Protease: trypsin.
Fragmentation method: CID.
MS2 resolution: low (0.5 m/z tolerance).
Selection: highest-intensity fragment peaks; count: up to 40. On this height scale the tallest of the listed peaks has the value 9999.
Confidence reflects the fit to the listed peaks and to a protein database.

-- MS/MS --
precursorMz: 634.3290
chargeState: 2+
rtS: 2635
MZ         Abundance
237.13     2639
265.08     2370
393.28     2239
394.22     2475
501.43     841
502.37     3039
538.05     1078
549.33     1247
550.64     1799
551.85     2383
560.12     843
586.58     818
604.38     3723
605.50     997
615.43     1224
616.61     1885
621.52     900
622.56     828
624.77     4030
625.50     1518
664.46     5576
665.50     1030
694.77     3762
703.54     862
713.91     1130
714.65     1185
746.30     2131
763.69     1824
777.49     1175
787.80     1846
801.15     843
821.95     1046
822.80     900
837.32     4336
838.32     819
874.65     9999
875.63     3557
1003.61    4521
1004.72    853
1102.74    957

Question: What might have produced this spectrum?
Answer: TYEPIDGVKVF (99%)

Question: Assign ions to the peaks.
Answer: 874.65 y8; 664.46 y6; 1003.61 y9; 604.38 b5; 875.63 y8 isotope; 502.37 y9(2+) or b9(2+); 237.13 a2; 394.22 b3; 551.85 b10(2+); 265.08 b2 or y2; 393.28 y3; 625.50 precursor-H2O(2+); 549.33 y5; 777.49 y7; 665.50 y6 isotope; 605.50 b5 isotope; 1102.74 b10; 1004.72 y9 isotope

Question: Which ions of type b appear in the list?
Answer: b3, b5 and b10.